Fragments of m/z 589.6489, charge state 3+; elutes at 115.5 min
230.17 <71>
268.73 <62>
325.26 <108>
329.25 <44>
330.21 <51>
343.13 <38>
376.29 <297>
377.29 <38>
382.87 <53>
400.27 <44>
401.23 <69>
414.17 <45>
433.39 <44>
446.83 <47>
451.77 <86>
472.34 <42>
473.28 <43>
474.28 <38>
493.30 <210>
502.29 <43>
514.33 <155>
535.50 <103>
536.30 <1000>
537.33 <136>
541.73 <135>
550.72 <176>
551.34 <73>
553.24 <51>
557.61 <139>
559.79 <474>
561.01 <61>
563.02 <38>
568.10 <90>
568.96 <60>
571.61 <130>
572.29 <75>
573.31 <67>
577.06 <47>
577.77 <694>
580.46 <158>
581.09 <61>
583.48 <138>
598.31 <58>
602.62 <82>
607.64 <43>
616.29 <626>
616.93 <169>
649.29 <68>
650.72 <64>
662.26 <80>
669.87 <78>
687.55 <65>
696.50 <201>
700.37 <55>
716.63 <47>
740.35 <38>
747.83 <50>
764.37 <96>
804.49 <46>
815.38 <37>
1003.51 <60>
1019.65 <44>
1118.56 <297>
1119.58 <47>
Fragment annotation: 376.29 y1+ +K(tmt), 536.30 y2+ +C(cam), 325.26 y3++ +I, 764.37 y4+ +D, 598.31 y8++, 414.17 b2+ +(tmt)-AL, 572.29 b4+ +GT, 700.37 b5+ +Q, 815.38 b6+ +D, 451.77 b7++ +S, 1003.51 b8+ +T, 502.29 b8++, 1118.56 b9+ +D, 559.79 b9++, 616.29 b10++ +I, 696.50 b11++ +C(cam), 493.30 b8-H2O++, 550.72 b9-H2O++, 377.29 y1+ isotope, 537.33 y2+ isotope, 1119.58 b9+ isotope
Rank 1: (tmt)-ALGTQDSTDIC(cam)K(tmt)
Probability correct: 99%
Molecular formula: C68[13C]8H129N17[15N]2O26S
Theoretical neutral mass: 1765.9286 Da
Error: -2.1 ppm
Matched intensity: 53%
Source protein: Sorting nexin (Snx6, F7FPM8)
Taxon: Rattus norvegicus
Order taken from the database: A1-L2, G3-T4

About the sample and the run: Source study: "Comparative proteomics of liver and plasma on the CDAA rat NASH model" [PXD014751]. The sample under study is from Rattus norvegicus. Sample details: strain: Han Wistar (RjHan:WI); time: 12 weeks on diet; diet: CDAA and CSAA animals mixed in one TMT plex. Proteolysis was carried out with trypsin. Spectra were acquired by CID fragmentation; the instrument was Orbitrap Fusion Lumos. Fragment masses are of low resolution, good to about 0.5 m/z.